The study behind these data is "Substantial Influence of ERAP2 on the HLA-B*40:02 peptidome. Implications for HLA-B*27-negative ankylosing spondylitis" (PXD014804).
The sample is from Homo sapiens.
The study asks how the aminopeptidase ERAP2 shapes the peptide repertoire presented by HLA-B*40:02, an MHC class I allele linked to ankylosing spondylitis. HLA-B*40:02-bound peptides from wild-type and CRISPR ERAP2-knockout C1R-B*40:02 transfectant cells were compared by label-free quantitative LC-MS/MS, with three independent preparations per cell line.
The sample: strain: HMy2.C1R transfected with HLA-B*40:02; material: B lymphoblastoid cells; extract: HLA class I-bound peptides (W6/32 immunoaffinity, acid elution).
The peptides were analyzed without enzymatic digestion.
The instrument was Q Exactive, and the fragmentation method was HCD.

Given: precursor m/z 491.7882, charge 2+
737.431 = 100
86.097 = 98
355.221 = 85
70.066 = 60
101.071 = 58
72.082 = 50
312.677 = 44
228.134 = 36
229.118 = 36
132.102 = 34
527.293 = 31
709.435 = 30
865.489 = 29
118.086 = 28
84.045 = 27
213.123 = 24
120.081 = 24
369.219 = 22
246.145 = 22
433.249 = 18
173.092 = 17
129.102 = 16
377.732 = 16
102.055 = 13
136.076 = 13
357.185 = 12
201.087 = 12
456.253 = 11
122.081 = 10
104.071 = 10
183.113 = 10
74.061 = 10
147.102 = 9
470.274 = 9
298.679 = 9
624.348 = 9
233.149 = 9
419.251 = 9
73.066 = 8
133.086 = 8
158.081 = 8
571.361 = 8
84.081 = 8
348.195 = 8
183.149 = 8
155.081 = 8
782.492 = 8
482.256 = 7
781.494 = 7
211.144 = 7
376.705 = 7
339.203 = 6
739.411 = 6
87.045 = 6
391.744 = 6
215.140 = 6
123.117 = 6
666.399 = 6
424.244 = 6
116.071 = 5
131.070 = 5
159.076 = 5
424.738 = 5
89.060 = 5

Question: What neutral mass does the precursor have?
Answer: 981.562 Da; that is (m/z − 1.00728) times 2.

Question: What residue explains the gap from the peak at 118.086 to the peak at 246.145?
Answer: Difference 128.059, in line with glutamine (Q) (residue mass 128.059).

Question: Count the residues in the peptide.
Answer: 9 residues.

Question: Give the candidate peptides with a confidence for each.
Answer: AERLGPLQV
P(correct): 99%

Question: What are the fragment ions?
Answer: [(70.066, "P immonium"), (72.082, "V immonium"), (84.045, "E-H2O immonium"), (86.097, "L/I immonium"), (101.071, "Q immonium"), (102.055, "E immonium"), (118.086, "y1"), (155.081, "internal-GP"), (173.092, "a2"), (183.149, "internal-PL-CO"), (201.087, "b2"), (211.144, "internal-PL"), (228.134, "y2-H2O"), (229.118, "y2-NH3"), (246.145, "y2"), (312.677, "b6++"), (339.203, "internal-PLQ"), (357.185, "b3"), (369.219, "b7++"), (391.744, "y7++"), (424.244, "b8-H2O++"), (424.738, "b8-NH3++"), (433.249, "b8++"), (456.253, "internal-ERLG"), (470.274, "b4"), (527.293, "b5"), (624.348, "b6"), (709.435, "a7"), (737.431, "b7"), (782.492, "y7"), (865.489, "b8")]

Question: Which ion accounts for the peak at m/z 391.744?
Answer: Ion: y7++. m/z: 391.744. Corresponds to the last 7 residues (RLGPLQV), charge 2+.

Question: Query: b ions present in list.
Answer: b2, b3, b4, b5, b6, b7 and b8.

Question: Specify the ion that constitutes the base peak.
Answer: At m/z 737.431 the ion is b7, which denotes the first 7 residues (AERLGPL), charge 1+.

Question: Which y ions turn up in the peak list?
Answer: y1, y2 and y7.